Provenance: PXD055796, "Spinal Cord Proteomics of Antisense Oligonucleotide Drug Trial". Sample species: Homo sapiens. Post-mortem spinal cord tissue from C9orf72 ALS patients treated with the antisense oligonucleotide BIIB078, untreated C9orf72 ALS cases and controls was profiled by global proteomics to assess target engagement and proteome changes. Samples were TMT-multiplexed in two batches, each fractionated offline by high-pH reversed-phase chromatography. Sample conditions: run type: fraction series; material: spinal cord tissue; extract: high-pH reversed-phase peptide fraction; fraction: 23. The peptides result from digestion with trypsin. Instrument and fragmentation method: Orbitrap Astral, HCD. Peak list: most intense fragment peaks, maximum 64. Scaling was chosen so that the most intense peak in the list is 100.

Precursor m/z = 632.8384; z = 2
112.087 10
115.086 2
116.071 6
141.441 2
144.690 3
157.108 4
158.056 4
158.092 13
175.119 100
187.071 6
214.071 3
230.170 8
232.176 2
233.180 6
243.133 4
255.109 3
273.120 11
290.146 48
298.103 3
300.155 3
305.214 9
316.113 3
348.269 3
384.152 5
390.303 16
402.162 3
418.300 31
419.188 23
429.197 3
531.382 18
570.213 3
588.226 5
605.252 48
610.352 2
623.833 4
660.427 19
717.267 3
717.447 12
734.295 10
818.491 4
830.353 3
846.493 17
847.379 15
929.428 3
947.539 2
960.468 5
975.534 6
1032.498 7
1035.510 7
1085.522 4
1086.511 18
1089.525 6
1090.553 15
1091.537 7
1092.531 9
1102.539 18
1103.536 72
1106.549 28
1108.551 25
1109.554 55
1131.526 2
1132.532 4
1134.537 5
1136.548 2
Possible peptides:
#1 [TMTpro]-LLEGEEN[Deamidated]R (confidence 99%)
Modifications: a TMTpro tag on the N-terminus and deamidation on N7 | Molecular formula: C47[13C]7H90N12[15N]2O20 | Calculated mass: 1263.6631 Da | Precursor error: -0.7 ppm | Bonds covered: 7 of 7 | Protein match: Glial fibrillary acidic protein (GFAP, P14136) | Organism: Homo sapiens | Observed mass: 1263.662 Da | Residues the ladder does not order: none
Fragment matches:
112.087 → immonium R-NH3
157.108 → y1-H2O
158.092 → y1-NH3
175.119 → y1
187.071 → internal EG
243.133 → internal LE
273.120 → y2-NH3
290.146 → y2
298.103 → internal EGE-H2O
300.155 → internal LEG
305.214 → cleaved tag
316.113 → internal EGE
390.303 → a1
402.162 → y3-NH3
418.300 → b1
419.188 → y3
429.197 → internal LEGE
531.382 → b2
588.226 → y5-NH3
605.252 → y5
623.833 → parent-H2O(2+)
660.427 → b3
717.267 → y6-NH3
717.447 → b4
734.295 → y6
818.491 → a5
830.353 → y7-NH3
846.493 → b5
847.379 → y7
947.539 → a6
975.534 → b6
1090.553 → b7